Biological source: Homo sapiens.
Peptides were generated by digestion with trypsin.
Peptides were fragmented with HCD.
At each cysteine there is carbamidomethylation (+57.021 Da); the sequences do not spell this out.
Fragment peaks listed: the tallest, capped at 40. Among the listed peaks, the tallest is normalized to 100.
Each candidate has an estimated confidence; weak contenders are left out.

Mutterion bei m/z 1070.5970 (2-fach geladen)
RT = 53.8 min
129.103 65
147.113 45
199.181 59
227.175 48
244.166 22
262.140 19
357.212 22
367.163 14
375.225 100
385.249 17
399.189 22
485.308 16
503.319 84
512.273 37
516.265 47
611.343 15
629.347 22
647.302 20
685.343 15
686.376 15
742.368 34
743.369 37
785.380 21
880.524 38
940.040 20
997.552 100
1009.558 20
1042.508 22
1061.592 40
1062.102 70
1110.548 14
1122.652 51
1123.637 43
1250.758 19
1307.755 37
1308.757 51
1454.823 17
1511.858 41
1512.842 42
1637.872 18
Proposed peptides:
* VSLSEIGFGKLETYIKLDK	firm
Modified residues: none; Elemental formula: C99H162N22O30; Share of listed intensity explained: 68%; Backbone bonds with an ion: 12 of 18; Species: Homo sapiens; Measured neutral mass: 2139.179 Da; Residues the ladder does not order: V1-E5, T13-I15
Labelled peaks: 147.113 -> y1, 262.140 -> y2, 375.225 -> y3, 503.319 -> y4, 880.524 -> y7, 1009.558 -> y8, 1122.652 -> y9, 1250.758 -> y10, 1307.755 -> y11, 1454.823 -> y12, 1511.858 -> y13, 516.265 -> b5, 629.347 -> b6, 686.376 -> b7, 1637.872 -> b15, 940.040 -> b17++, 997.552 -> b18++, 129.103 -> y1-H2O, 357.212 -> y3-H2O, 485.308 -> y4-H2O, 611.343 -> b6-H2O, 1061.592 -> precursor-H2O++, 1062.102 -> precursor-NH3++, 1308.757 -> y11 13C